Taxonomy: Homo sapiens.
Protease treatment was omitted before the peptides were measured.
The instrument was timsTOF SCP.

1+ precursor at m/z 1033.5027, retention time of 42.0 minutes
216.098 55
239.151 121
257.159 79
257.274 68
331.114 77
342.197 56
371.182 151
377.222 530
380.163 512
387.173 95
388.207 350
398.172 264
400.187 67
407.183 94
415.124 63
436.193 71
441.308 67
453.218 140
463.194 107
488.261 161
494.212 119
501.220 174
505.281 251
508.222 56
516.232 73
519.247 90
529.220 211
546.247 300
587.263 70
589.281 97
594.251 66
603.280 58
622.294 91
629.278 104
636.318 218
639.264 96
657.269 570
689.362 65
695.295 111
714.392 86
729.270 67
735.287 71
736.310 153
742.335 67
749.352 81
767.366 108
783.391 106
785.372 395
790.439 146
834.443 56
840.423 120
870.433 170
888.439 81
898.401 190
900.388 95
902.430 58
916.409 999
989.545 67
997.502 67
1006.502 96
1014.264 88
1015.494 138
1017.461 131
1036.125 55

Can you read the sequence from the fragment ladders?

At charge 1+, a precursor m/z of 1033.5027 gives a neutral mass of 1032.495 Da.

Reading from the C-terminal end, the y series starts at water plus a proton (19.018):
y(n) 377.222: +358.204 = a gap, not read here
y(n) 505.281: +128.059 = Q
y(n) 636.318: +131.037 = M
y(n) 783.391: +147.073 = F
y(n) 870.433: +87.042 = S
Beyond the last y ion, up to the whole peptide (MH+): 163.07 = Y

b series from the N-terminal end, starting value H+ (1.007):
b(n) 398.172: +397.165 = a gap, not read here
b(n) 529.220: +131.048 = M
b(n) 657.269: +128.049 = Q
b(n) 785.372: +128.103 = K
b(n) 916.409: +131.037 = M
Step from the final b ion to the whole peptide (MH+ - H2O): 99.08 = V

The matched peptide reads YSFMQKMV and has a calculated mass of 1032.477 Da.

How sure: confident
Assigned peaks: b7 916.409 | b5 657.269 | y3 377.222 | b6 785.372 | internal-MQK 388.207 | b3 398.172 | y4 505.281 | y5 636.318 | b4 529.220 | b7-H2O 898.401 | a4 501.220 | y7 870.433 | y4-NH3 488.261 | precursor-H2O 1015.494 | internal-SFMQ 494.212 | b6-H2O 767.366 | y6 783.391 | a5 629.278 | b5-H2O 639.264 | internal-MQKM 519.247 | internal-QK 257.159